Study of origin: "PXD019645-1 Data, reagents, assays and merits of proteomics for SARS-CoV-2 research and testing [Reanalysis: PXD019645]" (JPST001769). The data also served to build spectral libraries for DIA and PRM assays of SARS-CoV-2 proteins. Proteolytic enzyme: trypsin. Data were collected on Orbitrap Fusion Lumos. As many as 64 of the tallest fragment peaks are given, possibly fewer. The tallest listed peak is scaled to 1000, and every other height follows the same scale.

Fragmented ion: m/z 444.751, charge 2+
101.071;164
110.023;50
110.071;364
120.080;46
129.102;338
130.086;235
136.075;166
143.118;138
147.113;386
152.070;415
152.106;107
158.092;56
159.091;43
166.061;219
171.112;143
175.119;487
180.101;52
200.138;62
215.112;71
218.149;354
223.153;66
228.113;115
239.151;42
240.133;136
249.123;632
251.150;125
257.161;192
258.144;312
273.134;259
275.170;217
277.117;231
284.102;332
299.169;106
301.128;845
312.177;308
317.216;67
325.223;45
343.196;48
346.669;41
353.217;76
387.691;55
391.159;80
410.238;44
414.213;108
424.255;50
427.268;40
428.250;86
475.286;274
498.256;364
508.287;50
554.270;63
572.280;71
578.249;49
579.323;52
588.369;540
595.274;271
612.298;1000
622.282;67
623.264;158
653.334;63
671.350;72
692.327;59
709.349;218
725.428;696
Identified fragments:
* 110.071 = imm. H
* 129.102 = y1-18
* 130.086 = y1-17
* 136.075 = imm. Y
* 147.113 = y1
* 200.138 = y2-18
* 218.149 = y2
* 240.133 = int(GTV-18)
* 258.144 = int(GTV)
* 273.134 = a2
* 301.128 = b2
* 317.216 = y3
* 414.213 = b3
* 475.286 = y5
* 554.270 = b5-18
* 572.280 = b5
* 588.369 = y6
* 653.334 = b6-18
* 671.350 = b6
* 725.428 = y7
Peptide candidates:
1. YHLGTVAK	99%
Molecular formula: C41H65N11O11
Calculated mass: 887.4865 Da
Intensity explained: 43%
Backbone bonds with an ion: 6 of 7
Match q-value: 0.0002
Measured neutral mass: 887.487 Da
Order not shown by the fragments: G4-T5